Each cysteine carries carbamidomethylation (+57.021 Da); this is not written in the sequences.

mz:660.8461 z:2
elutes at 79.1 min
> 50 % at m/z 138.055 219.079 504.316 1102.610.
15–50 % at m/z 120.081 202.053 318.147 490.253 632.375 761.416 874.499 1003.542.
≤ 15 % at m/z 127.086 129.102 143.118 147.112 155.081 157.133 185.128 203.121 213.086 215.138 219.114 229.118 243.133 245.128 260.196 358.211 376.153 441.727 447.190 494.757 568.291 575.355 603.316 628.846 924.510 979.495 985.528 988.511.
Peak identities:
147.112: y1
260.196: y2
504.316: y4
575.355: y5
632.375: y6
761.416: y7
874.499: y8
1003.542: y9
1102.610: y10
219.079: b2
318.147: b3
447.190: b4
129.102: y1-H2O
985.528: y9-H2O
155.081: b2-CH4SO
628.846: parent-CH4SO^2
215.138: internal EL-CO
229.118: internal VE
243.133: internal EL
245.128: internal PF
358.211: internal PFL
376.153: internal M[+15.9949]VE
120.081: imm. F
Proposed sequence: AM[+15.9949]VELEGAPFLK
Reliability: near certain
Calculated mass: 1319.6795 Da; Mass error: -1.4 ppm; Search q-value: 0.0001; Precursor neutral mass: 1319.678 Da

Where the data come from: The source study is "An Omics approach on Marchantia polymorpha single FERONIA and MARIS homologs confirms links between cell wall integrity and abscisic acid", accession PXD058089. The sample was sourced from Marchantia polymorpha. Sample details: run type: fraction series; material: thallus with rhizoids; pooled conditions: Tak-1, Tak-2, Mpfer-1, Mpmri-1; extract: strong cation exchange fractionation; fraction: SCX fraction 5. The protease used was trypsin. Data were collected with HCD fragmentation on Q Exactive Plus.